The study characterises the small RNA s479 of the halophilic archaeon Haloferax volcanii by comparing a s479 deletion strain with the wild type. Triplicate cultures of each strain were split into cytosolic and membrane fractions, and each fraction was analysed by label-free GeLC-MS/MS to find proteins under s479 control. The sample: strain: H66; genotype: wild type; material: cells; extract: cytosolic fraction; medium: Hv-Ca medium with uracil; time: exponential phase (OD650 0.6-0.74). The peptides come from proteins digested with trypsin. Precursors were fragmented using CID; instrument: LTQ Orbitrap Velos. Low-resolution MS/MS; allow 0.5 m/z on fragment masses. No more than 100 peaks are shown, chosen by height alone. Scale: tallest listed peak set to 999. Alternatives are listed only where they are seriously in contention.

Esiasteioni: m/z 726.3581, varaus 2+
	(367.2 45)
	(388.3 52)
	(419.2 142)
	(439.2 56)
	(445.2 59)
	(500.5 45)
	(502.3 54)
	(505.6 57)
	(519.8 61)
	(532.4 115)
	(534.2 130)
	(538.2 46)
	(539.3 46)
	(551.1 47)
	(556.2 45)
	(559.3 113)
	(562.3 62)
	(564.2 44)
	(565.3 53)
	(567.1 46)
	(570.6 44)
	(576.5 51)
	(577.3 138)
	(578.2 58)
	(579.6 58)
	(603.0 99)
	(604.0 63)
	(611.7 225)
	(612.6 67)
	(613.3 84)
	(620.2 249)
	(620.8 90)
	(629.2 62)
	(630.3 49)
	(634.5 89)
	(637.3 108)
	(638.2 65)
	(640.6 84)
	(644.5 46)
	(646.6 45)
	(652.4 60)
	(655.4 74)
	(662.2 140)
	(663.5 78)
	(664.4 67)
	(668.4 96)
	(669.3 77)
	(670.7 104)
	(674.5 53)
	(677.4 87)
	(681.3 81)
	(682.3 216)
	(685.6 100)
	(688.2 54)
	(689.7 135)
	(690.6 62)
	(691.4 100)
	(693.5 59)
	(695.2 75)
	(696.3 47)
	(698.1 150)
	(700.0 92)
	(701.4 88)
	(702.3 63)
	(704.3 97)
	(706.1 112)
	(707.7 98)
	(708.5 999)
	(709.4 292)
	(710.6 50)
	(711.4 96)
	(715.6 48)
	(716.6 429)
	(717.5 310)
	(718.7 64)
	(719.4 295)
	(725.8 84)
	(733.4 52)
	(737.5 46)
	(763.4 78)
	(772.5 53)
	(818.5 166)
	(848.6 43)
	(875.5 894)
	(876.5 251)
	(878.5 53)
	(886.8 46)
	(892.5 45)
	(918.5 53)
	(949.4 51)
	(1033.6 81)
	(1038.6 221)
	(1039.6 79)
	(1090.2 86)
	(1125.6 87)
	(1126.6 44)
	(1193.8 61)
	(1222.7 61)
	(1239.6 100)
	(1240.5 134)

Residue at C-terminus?
That is lysine (K).

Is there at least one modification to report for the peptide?
Modifications to report: none.

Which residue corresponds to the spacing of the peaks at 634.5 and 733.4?
The spacing comes out at 98.9. That corresponds to valine (V), residue mass 99.1.

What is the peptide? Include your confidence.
{"VLNSYGVGQDGSQK": "99%"}

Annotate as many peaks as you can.
419.2	y4
519.8	y10^2
534.2	y5
559.3	b5-18
577.3	b5
578.2	b5+i
634.5	b6
719.4	y7
733.4	b7
818.5	y8
875.5	y9
876.5	y9+i
918.5	b9
1033.6	b10
1038.6	y10
1039.6	y10+i
1125.6	y11
1126.6	y11+i
1222.7	y12-17
1239.6	y12

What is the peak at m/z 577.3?
The annotation at m/z 577.3 is b5, which stands for the first 5 residues (VLNSY), charge 1+.

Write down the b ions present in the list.
b5, b6, b7, b9 and b10.

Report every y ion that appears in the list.
y4, y5, y7, y8, y9, y10, y11 and y12.